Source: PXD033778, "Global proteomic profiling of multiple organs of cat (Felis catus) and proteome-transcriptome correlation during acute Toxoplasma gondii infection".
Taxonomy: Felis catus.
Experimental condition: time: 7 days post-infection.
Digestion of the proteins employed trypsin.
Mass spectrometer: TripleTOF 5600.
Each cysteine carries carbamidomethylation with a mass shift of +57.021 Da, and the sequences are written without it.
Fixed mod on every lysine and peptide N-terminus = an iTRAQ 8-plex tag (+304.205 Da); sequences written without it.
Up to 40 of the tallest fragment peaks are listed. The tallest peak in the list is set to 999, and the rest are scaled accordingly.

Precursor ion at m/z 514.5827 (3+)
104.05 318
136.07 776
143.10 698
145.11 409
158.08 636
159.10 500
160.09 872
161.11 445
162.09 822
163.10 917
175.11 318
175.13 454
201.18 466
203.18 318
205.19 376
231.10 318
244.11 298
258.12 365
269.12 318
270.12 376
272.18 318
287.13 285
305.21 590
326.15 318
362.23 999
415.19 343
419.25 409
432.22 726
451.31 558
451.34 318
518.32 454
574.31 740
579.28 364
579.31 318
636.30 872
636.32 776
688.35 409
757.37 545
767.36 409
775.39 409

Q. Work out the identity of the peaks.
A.
| m/z | ion |
|---|---|
| 104.05 | imm(M) |
| 175.11 | y1 |
| 287.13 | y2-NH3 |
| 305.21 | intact tag |
| 362.23 | b1 |
| 415.19 | y4-NH3 |
| 432.22 | y4 |
| 574.31 | b3 |
| 579.28 | y5 |
| 636.32 | y6 |
| 688.35 | b4 |
| 757.37 | b5-H2O |
| 767.36 | y7 |
| 775.39 | b5 |

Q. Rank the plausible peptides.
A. GPDNSMGFGAER (prob. 99%)

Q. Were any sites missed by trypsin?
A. Zero missed sites.

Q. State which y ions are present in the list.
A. y1, y4, y5, y6 and y7.

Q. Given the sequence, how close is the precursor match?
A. We calculate m/z 514.5822, so the error is +1.0 ppm.